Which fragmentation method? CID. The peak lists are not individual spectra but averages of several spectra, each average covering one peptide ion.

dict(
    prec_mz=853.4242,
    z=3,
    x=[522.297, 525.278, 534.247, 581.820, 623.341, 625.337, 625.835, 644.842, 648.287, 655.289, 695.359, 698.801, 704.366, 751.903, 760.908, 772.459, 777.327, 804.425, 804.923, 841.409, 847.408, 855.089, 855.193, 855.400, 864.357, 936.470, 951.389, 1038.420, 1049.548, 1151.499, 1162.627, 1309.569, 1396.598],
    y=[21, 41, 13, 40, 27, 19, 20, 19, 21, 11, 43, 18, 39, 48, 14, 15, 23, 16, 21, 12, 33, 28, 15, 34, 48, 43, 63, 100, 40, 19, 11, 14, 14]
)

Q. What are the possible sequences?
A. ATHLVTPSEIISGTLSSSENNDASK - 99%

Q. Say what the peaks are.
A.
534.247 y5
648.287 y6
777.327 y7
864.357 y8
951.389 y9
1038.420 y10
1151.499 y11
1309.569 y13
655.289 y13++
1396.598 y14
698.801 y14++
522.297 b5
623.341 b6
936.470 b9
1049.548 b10
525.278 b10++
1162.627 b11
581.820 b11++
625.337 b12++
704.366 b14++
760.908 b15++
804.425 b16++
644.842 b13-H2O++
695.359 b14-H2O++
751.903 b15-H2O++
847.408 prec-H2O+++
625.835 b12++ 13C
804.923 b16++ 13C

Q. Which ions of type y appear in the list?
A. y5, y6, y7, y8, y9, y10, y11, y13 and y14.